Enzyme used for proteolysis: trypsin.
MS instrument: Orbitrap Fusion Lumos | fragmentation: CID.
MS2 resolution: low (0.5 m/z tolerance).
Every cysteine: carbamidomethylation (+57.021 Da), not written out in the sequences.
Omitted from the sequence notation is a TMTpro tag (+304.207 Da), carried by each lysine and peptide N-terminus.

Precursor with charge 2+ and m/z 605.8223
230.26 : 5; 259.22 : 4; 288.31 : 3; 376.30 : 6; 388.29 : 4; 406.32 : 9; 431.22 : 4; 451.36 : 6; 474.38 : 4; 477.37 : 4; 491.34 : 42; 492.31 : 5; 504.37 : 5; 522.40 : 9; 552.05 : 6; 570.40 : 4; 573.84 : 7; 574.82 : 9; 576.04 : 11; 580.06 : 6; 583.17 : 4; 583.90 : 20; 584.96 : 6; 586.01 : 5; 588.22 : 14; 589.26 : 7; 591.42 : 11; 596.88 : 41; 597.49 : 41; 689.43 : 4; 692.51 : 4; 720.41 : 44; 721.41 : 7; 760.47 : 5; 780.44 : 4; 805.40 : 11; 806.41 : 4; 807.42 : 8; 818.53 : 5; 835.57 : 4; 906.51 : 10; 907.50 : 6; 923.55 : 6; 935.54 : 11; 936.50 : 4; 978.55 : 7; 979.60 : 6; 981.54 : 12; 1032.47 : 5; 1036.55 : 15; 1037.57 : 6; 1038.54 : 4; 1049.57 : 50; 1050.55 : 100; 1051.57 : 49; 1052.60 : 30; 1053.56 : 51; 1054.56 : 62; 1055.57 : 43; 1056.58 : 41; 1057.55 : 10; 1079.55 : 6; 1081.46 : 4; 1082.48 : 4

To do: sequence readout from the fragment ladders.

The neutral mass of the precursor (m/z 605.8223, 2+) is 1209.630 Da.

The b-ion series, read from the N-terminus, with a start of 1.007 (one proton):
b1 406.32: +405.31 = T with the terminal +304.21
b2 477.37: +71.05 = A
b3 591.42: +114.05 = N
b4 720.41: +128.99 = E
b5 807.42: +87.01 = S
b6 935.54: +128.12 = Q
b7 1036.55: +101.01 = T
The gap from the last b ion to the whole peptide (MH+, less water) is 156.08, which corresponds to R

Record: peptide TANESQTR, matched; mass 1209.627 Da, calculated.

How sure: 99%
Ion assignments: 259.22: y2-NH3 | 406.32: b1 | 474.38: y4-NH3 | 477.37: b2 | 491.34: y4 | 492.31: y4+i | 591.42: b3 | 596.88: precursor-H2O²⁺ | 720.41: b4 | 721.41: b4+i | 805.40: y7 | 806.41: y7+i | 807.42: b5 | 935.54: b6 | 936.50: b6+i | 1036.55: b7 | 1037.57: b7+i